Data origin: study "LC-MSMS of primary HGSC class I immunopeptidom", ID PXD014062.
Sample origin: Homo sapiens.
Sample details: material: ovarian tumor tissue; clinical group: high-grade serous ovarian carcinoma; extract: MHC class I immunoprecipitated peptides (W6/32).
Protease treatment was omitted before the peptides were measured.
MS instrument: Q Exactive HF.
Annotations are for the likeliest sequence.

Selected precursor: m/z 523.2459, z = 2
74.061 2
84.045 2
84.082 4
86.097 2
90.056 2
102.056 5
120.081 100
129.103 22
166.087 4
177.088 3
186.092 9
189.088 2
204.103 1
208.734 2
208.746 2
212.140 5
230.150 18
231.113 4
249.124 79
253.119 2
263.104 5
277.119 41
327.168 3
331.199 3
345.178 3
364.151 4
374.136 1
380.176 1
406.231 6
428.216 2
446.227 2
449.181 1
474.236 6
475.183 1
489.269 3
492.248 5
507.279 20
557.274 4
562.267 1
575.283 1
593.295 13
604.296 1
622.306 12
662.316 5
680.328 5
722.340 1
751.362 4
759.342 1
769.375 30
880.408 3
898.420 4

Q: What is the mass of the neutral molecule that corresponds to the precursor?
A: In daltons, 1044.477, from (m/z − 1.00728) × 2.

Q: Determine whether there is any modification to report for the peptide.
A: The answer is no.

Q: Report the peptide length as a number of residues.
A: It has 9 residues.

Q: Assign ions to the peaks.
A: 90.056 y1 +A | 177.088 y2 +S | 406.231 y4 +KT | 507.279 y5 +T | 622.306 y6 +D | 769.375 y7 +F | 898.420 y8 +E | 277.119 b2 +FE | 489.269 y5-H2O | 604.296 y6-H2O | 751.362 y7-H2O | 880.408 y8-H2O | 249.124 a2 | 189.088 TS internal | 212.140 TK-H2O internal | 230.150 TK internal | 263.104 FD internal | 327.168 DTK-H2O internal | 331.199 TKT internal | 345.178 DTK internal | 364.151 FDT internal | 446.227 DTKT internal | 492.248 FDTK internal | 74.061 immonium T | 84.045 immonium E-H2O | 84.082 immonium K-NH3 | 102.056 immonium E | 120.081 immonium F

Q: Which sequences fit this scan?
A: FEFDTKTSA [0.99]